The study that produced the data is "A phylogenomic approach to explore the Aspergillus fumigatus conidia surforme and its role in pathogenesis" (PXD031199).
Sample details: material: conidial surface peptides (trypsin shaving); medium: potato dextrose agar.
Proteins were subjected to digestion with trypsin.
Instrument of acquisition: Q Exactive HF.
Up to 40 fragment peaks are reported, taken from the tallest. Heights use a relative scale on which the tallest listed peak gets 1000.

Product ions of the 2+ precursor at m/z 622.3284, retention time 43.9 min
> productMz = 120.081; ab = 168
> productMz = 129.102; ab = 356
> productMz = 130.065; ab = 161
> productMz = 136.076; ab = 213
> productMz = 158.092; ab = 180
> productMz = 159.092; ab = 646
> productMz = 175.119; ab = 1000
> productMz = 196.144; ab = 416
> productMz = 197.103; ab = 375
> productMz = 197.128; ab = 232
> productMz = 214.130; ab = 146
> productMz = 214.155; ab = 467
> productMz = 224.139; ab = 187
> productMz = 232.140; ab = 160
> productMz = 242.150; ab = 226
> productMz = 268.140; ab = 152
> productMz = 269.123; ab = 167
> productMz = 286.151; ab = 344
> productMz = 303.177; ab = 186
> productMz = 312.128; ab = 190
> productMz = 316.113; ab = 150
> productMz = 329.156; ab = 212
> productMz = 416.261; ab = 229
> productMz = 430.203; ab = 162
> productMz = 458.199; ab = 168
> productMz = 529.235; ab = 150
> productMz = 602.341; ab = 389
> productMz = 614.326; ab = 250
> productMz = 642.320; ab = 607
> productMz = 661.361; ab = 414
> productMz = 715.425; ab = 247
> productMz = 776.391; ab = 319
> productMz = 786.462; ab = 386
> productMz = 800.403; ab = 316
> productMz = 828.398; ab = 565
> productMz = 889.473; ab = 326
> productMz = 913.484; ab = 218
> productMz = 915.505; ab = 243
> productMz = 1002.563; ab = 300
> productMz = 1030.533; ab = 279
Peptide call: GRDEALWIQR, 99%
Mods: none
Formula: C54H86N18O16
Calculated mass: 1242.6469 Da
Precursor mass error: -3.8 ppm
Bond coverage: 8 of 9
Cleavage: one end was not made by the enzyme
Residues the ladder does not order: G1-R2
Peak assignments:
175.12: y1+
159.09: immonium W
642.32: b6+
828.40: b7+
214.16: int. IQ-CO
602.34: y4+
786.46: y6+
197.10: b2-NH3+
286.15: y2-NH3+
800.40: a7+
1030.53: y8+
614.33: a6+
715.43: y5+
915.51: y7+
416.26: y3+
242.15: int. IQ
329.16: b3+
312.13: b3-NH3+
303.18: y2+
158.09: y1-NH3+
458.20: b4+
430.20: a4+
316.11: int. DEA
529.24: b5+
214.13: b2+